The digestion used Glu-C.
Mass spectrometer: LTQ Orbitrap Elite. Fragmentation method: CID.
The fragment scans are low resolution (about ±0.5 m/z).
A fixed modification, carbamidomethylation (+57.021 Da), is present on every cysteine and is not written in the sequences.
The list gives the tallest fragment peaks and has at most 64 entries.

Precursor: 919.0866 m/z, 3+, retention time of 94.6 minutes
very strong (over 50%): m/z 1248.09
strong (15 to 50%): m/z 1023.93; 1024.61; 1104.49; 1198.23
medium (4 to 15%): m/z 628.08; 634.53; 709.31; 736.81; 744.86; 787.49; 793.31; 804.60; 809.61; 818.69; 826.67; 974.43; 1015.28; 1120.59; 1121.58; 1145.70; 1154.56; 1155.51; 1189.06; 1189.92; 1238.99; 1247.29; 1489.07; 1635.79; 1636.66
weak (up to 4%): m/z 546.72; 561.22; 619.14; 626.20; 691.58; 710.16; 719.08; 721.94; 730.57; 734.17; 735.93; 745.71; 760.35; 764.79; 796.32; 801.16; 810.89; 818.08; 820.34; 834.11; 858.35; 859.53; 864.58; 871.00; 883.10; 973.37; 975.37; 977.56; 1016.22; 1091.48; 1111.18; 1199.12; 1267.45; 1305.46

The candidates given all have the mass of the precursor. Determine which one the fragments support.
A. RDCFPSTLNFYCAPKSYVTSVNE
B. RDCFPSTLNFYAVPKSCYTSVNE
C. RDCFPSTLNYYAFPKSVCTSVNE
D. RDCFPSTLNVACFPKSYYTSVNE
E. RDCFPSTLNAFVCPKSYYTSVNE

Candidate C. How many b and y ions does each candidate match? 11 for A, 10 for B, 20 for C, 8 for D and 8 for E.

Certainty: very strong
Fragment matches: 634.53 y11²⁺, 709.31 y6, 710.16 y6+i, 744.86 b12²⁺, 818.69 b13²⁺, 974.43 b16²⁺, 977.56 b8, 1023.93 b17²⁺, 1091.48 b9, 1104.49 b18²⁺, 1120.59 y10, 1121.58 y10+i, 1154.56 b19²⁺, 1189.06 b20-H2O²⁺, 1198.23 b20²⁺, 1635.79 b13, 1636.66 b13+i